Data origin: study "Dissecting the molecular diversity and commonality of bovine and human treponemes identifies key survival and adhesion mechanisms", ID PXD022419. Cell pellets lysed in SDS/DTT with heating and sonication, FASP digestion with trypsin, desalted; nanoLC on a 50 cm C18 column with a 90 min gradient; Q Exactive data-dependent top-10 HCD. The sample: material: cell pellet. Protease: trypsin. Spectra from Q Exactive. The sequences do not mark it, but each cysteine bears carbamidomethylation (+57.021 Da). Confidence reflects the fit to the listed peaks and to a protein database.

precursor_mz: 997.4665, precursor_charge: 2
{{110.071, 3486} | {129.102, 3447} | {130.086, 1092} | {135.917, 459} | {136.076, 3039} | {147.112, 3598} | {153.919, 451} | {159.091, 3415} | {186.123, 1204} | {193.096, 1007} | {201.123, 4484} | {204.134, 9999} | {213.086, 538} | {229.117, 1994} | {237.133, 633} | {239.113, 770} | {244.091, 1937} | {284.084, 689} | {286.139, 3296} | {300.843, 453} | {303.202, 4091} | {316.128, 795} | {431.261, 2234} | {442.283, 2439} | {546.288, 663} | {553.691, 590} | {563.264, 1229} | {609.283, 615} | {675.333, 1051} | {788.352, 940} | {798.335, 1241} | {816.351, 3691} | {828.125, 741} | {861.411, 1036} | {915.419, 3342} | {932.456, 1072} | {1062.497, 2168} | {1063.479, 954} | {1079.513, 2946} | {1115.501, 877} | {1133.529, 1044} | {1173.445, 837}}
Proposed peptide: DLGYETHVFAWEDGAVGK (prob. 99%)
Modified residues: none
Elemental formula: C91H128N22O29
Calculated mass: 1992.9218 Da
Explained intensity: 84%
Bond coverage: 12 of 17
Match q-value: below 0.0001
Protein match: ATP-grasp domain-containing protein (HMPREF9195_00278, A0AA87NN07)
Neutral mass: 1992.918 Da
Stretches of unproven order: D1-L2, Y4-H7, G14-A15
Identified fragments:
immonium H: 110.071
y1-18: 129.102
y1-17: 130.086
immonium Y: 136.076
y1: 147.112
immonium W: 159.091
y2-18: 186.123
a2: 201.123
y2: 204.134
b2: 229.117
internal-HV: 237.133
internal-TH: 239.113
internal-DGA: 244.091
b3: 286.139
y3: 303.202
internal-WE: 316.128
y5: 431.261
y6: 546.288
y7: 675.333
a7: 788.352
b7-18: 798.335
b7: 816.351
y8: 861.411
b8: 915.419
b9: 1062.497
y10: 1079.513
b10: 1133.529